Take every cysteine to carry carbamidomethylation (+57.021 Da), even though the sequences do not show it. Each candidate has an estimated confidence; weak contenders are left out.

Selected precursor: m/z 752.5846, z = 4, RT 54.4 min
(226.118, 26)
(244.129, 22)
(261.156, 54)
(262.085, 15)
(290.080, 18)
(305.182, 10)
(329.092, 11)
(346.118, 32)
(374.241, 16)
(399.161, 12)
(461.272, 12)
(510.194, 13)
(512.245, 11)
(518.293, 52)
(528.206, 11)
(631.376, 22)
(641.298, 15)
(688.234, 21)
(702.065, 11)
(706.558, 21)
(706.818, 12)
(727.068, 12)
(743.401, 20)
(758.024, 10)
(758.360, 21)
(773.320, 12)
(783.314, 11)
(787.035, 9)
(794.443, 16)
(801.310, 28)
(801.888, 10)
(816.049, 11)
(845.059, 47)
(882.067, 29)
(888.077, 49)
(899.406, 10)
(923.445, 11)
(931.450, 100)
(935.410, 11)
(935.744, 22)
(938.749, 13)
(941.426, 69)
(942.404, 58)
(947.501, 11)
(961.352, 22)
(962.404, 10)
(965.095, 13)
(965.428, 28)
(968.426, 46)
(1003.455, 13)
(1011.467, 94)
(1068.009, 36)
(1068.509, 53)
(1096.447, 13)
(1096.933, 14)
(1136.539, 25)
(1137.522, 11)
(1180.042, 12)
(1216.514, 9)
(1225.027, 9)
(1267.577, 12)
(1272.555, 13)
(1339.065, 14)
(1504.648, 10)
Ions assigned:
y2: 261.156
y3: 374.241
y4: 461.272
y5: 518.293
y6: 631.376
y7: 794.443
y15++: 931.450
y16++: 1011.467
y17++: 1068.009
y18++: 1136.539
y18+++: 758.024
y19++: 1180.042
y19+++: 787.035
y20+++: 816.049
y21+++: 845.059
y22+++: 888.077
y23+++: 941.426
y24+++: 965.095
b3: 346.118
y2-NH3: 244.129
b3-NH3: 329.092
int CE-CO: 262.085
int CE: 290.080
int SSSH: 399.161
y18+++ M+1: 758.360
y24+++ M+1: 965.428
y17++ M+1: 1068.509
Best candidate: NACESSSHICPYCNREFTYIGSLNK (99%)
Modifications: only the fixed ones; Formula: C126H191N37O43S3; Monoisotopic mass: 3006.3059 Da; Precursor mass error: +1.1 ppm; Intensity explained: 59%; Bonds covered: 16 of 24; Organism: Homo sapiens; Residues the ladder does not order: P11-T18, N24-K25

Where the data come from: This one is from Homo sapiens. Experimental condition: strain: U2OS; treatment: hydroxyurea; time: 24 h; extract: His10-SUMO-2 conjugate purification (denaturing). Digested with trypsin. MS/MS fragmentation: HCD.